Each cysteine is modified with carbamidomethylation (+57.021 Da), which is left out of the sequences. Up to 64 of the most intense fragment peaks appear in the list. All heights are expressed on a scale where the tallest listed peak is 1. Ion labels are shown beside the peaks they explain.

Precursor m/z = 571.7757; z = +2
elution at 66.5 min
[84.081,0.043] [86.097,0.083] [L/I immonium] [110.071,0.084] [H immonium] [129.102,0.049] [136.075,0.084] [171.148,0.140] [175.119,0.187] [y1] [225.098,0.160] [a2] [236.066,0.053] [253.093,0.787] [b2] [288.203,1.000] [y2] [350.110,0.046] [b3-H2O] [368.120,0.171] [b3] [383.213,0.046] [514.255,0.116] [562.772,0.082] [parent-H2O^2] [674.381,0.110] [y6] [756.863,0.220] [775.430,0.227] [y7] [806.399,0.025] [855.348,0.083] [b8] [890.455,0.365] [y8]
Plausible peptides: {"DHDTTGLDIR": "high"}
Chemical formula: C46H75N15O19
Mass error: +0.4 ppm
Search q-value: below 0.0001
From protein: Isocitrate dehydrogenase [NADP] (idh, Q88FS1)
Location: 509-518
Protein's organism: Pseudomonas putida
Order not fixed by the main ion series: D1-H2, T5-D8

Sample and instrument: This sample is of Pseudomonas putida KT2440 origin. Conditions of this sample: strain: PaW85 (KT2440 isogenic); material: whole cells; genotype: wild type; medium: M9 glucose + casamino acids; time: mid-log phase. Protein cleavage by trypsin. Data were collected on LTQ Orbitrap XL.